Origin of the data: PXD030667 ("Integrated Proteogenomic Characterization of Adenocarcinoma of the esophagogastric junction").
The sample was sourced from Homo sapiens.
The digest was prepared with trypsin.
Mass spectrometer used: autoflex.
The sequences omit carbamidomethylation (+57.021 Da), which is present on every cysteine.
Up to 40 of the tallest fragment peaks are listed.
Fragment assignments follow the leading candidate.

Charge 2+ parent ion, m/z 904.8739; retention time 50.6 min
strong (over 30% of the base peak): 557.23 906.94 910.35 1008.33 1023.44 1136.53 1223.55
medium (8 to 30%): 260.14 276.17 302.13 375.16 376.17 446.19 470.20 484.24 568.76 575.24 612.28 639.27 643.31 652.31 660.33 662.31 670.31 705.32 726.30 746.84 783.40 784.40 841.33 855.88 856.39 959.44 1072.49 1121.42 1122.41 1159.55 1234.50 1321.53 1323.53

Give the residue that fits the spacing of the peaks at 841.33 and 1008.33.
Gap 167.00: serine (S) with phosphorylation, residue mass 167.00.

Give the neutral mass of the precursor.
The neutral mass is 1807.733 Da, from (m/z − 1.00728) × 2.

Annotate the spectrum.
y2	276.17
y5	639.27
y6	726.30
y7	841.33
y8	1008.33
y9	1121.42
y10	1234.50
y11	1321.53
b3	302.13
b5	575.24
y6-CH4SO	662.31
y8-H3PO4	910.35
y9-H3PO4	1023.44
y10-H3PO4	1136.53
y10-H3PO4 2+	568.76
y11-H3PO4	1223.55
y11-H3PO4 2+	612.28
y12-H3PO4 2+	705.32
b4-H2O	470.20
b5-H2O	557.23
b6-H2O	670.31
b7-H2O	783.40
b10-H3PO4	1072.49
prec-H3PO4 2+	855.88
y9 13C	1122.41

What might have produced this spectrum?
{"AETWSLLS[+79.9663]DSTM[+15.9949]DTR": "high, 99%"}

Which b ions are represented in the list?
b3 and b5.